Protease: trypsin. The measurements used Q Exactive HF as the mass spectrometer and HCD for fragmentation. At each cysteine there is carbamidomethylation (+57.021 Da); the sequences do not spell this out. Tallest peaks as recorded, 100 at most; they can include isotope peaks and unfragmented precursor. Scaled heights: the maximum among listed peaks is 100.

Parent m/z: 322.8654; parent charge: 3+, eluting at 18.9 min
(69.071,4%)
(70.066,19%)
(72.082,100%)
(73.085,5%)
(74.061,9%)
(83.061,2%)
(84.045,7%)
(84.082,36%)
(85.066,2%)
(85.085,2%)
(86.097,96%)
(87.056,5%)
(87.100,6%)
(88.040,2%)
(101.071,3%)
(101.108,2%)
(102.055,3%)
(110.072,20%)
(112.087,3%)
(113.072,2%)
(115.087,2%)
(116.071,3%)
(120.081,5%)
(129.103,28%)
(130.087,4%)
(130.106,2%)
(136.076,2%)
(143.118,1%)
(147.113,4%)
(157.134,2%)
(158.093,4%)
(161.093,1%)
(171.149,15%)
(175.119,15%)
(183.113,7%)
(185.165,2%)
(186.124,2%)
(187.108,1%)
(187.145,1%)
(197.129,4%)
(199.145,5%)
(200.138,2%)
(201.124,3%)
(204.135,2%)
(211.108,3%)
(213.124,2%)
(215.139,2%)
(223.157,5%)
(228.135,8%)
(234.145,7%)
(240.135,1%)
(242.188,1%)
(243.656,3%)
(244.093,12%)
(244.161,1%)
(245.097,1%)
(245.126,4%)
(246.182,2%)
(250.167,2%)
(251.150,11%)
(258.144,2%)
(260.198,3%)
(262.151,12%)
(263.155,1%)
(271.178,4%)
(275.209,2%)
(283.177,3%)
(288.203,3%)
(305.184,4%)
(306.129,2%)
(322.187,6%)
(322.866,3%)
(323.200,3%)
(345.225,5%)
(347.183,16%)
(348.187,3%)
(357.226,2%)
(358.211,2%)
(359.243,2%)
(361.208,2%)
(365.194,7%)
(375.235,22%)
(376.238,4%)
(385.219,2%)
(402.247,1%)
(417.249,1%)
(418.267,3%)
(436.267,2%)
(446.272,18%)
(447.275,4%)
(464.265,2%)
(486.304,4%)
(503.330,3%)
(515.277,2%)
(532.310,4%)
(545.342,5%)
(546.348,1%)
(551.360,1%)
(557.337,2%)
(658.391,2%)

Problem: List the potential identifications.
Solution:
* HLNVKISR (99%)

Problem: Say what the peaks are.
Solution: 72.082 imm(V), 86.097 imm(L/I), 84.082 imm(K-NH3), 375.235 y3, 110.072 imm(H), 347.183 b3-H2O, 175.119 y1, 262.151 y2, 251.150 b2, 228.135 int LN, 183.113 int IS-H2O, 365.194 b3, 87.100 imm(L/I) isotope, 73.085 imm(V) isotope, 223.157 a2, 87.056 imm(N), 376.238 y3 isotope, 158.093 y1-NH3, 486.304 y4-NH3, 245.126 y2-NH3, 243.656 y4-NH3++, 348.187 b3-H2O isotope, 112.087 imm(R-NH3), 201.124 int IS, 503.330 y4, 323.200 p+++ isotope, 322.866 p+++, 357.226 y3-H2O, 200.138 int LN-CO, 85.085 imm(K-NH3) isotope, 436.267 a4, 464.265 b4, 101.108 imm(K), 358.211 y3-NH3, 263.155 y2 isotope, 242.188 int KI

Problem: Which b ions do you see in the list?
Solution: b2, b3 and b4.

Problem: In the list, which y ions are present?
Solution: y1, y2, y3 and y4.

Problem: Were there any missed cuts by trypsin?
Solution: The number of missed sites is 1: after K5.